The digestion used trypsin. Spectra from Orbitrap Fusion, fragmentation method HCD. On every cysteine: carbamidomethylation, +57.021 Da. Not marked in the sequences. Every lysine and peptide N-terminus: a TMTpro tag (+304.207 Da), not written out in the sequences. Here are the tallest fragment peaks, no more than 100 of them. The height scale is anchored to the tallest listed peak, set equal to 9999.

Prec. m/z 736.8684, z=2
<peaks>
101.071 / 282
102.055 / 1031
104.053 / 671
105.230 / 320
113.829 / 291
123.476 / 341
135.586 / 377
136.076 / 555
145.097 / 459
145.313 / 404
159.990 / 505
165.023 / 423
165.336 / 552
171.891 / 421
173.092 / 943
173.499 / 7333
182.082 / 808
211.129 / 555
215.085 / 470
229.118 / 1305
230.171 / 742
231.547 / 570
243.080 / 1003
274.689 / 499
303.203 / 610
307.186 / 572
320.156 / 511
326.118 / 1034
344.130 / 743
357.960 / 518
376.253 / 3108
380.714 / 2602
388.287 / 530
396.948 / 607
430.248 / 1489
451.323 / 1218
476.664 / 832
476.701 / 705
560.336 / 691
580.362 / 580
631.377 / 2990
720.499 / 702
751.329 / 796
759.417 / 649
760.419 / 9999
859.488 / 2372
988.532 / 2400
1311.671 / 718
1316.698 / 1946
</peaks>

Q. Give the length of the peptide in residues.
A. 11 residues.

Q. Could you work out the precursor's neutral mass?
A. That works out to 1471.722 Da: (m/z − 1.00728) × 2.

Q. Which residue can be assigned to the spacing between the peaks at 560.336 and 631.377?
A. The gap equals 71.041 and corresponds to alanine (A), which has a residue mass of 71.037.

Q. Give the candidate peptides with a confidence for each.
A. APSAEVEMTAY
How sure: confident, 99%

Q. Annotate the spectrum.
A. Imm-E (102.06), Imm-M (104.05), Imm-Y (136.08), y1 (182.08), b1 (376.25), b3 (560.34), b4 (631.38), b5 (760.42), b6 (859.49), b7 (988.53)

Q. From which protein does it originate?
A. Pregnancy zone protein (Pzp, Q61838), residues 1214 to 1224; the same sequence is also encoded elsewhere (other genes: 2).

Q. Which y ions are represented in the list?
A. y1.

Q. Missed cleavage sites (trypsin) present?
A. No.